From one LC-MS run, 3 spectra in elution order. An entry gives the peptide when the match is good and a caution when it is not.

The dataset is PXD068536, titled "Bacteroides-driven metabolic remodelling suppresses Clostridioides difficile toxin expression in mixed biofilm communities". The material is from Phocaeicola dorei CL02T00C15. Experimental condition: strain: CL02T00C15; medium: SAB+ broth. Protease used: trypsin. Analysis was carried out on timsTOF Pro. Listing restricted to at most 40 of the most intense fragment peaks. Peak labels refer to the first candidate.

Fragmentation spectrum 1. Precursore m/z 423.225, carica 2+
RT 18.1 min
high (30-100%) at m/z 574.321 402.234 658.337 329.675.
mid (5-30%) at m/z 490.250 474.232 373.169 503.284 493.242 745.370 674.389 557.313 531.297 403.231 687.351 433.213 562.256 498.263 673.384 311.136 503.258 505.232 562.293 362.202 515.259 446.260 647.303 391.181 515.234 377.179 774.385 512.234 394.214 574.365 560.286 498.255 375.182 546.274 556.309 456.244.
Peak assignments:
  391.181 y3+ +EDK
  490.250 y4+ +V
  658.337 y6+ +PA
  329.675 y6++
  745.370 y7+ +S
  373.169 y3-H2O+
  512.234 int. PAVED
Interpretation: VSPAVEDK isolated at M+1
How sure: 0.98
Monoisotopic mass: 843.4338 Da | Share of listed intensity explained: 23% | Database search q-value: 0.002 | Observed mass: 844.435 Da (M+1 peak) | Order not fixed by the main ion series: P3-A4, E6-K8

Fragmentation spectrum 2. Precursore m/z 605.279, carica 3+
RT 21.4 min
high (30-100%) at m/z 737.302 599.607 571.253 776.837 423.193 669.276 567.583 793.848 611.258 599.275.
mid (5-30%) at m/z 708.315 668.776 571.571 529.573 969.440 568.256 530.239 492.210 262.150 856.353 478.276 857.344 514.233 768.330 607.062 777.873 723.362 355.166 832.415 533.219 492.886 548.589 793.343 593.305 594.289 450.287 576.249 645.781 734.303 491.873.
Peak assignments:
  262.150 y2+ +SR
  514.233 y4+ +HD
  571.253 y5+ +G
  708.315 y6+ +H
  423.193 y7++ +H
  611.258 y10++ +NFD
  668.776 y11++ +N(deam)
  737.302 y12++ +H
  491.873 y12+++
  793.848 y13++ +I
  567.583 y14+++ +N
  478.276 b4+
  593.305 b5+ +N(deam)
  969.440 b8+ +NFD
  776.837 b13++
  768.330 b13-NH3++
  599.275 precursor-H2O+++
  599.607 precursor-NH3+++
  669.276 y11++ iso1
Interpretation: INIHN(deam)NFDHHGHDSR
How sure: 0.98
Monoisotopic mass: 1812.8040 Da | Share of listed intensity explained: 68% | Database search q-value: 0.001 | Observed mass: 1812.815 Da | Order not fixed by the main ion series: N6-D8, H12-D13, S14-R15

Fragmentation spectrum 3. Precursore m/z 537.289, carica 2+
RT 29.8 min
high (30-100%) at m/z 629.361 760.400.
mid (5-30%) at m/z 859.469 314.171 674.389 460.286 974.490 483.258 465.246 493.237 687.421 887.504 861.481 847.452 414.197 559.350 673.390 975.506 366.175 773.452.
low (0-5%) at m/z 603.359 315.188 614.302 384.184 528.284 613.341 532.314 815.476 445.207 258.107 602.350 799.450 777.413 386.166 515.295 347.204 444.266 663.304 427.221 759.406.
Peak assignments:
  347.204 y3+ +TAR
  460.286 y4+ +L
  559.350 y5+ +V
  687.421 y6+ +Q
  815.476 y7+ +Q
  258.107 b3+ +DAA
  386.166 b4+ +Q
  528.284 precursor-NH3++
Interpretation: DAAQQVLTAR isolated at M+1
How sure: 0.70
Alternatives: anything else [0.30]
Observed mass: 1072.563 Da (M+1 peak)